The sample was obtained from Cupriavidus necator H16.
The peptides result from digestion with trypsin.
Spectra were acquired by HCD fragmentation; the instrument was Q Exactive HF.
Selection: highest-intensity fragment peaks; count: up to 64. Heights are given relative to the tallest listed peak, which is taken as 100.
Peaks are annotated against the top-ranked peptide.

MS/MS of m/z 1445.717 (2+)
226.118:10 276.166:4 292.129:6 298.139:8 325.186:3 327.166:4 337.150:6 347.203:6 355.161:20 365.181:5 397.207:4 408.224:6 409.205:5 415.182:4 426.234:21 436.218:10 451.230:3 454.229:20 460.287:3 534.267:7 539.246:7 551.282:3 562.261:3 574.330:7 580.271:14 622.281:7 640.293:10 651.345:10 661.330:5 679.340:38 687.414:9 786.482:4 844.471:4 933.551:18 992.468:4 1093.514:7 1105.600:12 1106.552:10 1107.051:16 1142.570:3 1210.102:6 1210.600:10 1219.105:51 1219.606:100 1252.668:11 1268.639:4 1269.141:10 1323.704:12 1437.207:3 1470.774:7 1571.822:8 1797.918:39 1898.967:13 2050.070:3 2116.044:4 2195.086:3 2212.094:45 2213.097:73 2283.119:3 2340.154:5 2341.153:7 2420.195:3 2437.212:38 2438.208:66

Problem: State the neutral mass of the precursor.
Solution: It comes to 2889.419 Da, via (m/z − 1.00728) × 2.

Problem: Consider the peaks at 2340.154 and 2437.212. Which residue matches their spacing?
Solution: The gap amounts to 97.058; the matching residue is proline (P) at residue mass 97.053.

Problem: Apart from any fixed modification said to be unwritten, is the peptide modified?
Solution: No modifications to list.

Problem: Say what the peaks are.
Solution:
- 226.118: b3
- 276.166: y2
- 298.139: int(PAE)
- 325.186: int(VPGA)
- 327.166: a4
- 337.150: b4-18
- 347.203: y3
- 355.161: b4
- 397.207: int(PAEV)
- 415.182: int(PSET)
- 426.234: a5
- 436.218: b5-18
- 454.229: b5
- 460.287: y4
- 539.246: int(PGAPSE)
- 551.282: b6
- 574.330: y5
- 651.345: a8
- 661.330: b8-18
- 679.340: b8
- 687.414: y6
- 786.482: y7
- 933.551: y8
- 992.468: b11
- 1093.514: b12
- 1105.600: y10
- 1106.552: y20^2
- 1107.051: y20^2 isotope
- 1210.102: y23-18^2
- 1210.600: y23-17^2
- 1219.105: y23^2
- 1219.606: y23^2 isotope
- 1252.668: y11
- 1268.639: y24^2
- 1269.141: y24^2 isotope
- 1323.704: y12
- 1437.207: precursor-17^2
- 1470.774: y13
- 1571.822: y14
- 1797.918: y16
- 1898.967: y17
- 2212.094: y20
- 2213.097: y20 isotope
- 2283.119: y21
- 2340.154: y22
- 2341.153: y22 isotope
- 2420.195: y23-17
- 2437.212: y23
- 2438.208: y23 isotope

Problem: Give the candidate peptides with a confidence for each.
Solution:
1) GPAEVPGAPSETPETFAFGDFVLNLATR (0.99)

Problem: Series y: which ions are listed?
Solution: y2, y3, y4, y5, y6, y7, y8, y10, y11, y12, y13, y14, y16, y17, y20, y21, y22, y23 and y24.